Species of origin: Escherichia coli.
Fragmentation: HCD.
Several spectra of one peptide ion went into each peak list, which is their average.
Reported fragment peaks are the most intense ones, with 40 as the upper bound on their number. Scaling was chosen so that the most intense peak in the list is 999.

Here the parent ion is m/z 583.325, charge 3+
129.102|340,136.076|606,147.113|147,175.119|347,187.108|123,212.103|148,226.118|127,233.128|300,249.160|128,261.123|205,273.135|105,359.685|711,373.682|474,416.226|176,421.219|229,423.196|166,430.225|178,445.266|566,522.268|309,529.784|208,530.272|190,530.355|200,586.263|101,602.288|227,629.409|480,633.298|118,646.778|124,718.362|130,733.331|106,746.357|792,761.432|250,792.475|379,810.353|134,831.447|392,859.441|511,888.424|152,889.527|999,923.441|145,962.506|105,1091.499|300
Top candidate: STTRYHLPYVLNRK
Probability correct: 0.90
Formula: C79H126N24O21
Bonds covered: 5 of 13
Organism: Escherichia coli
Residues whose order the peaks leave open: S1-H6, V10-R13
Assigned peaks:
129.102 y1-H2O
136.076 Imm-Y
147.113 y1
233.128 int(PY-CO)
261.123 int(PY)
373.682 b6++
421.219 b7-H2O++
430.225 b7++
445.266 y7++
522.268 int(TTRY)
629.409 y5
718.362 a6
746.357 b6
792.475 y6
831.447 a7
859.441 b7
889.527 y7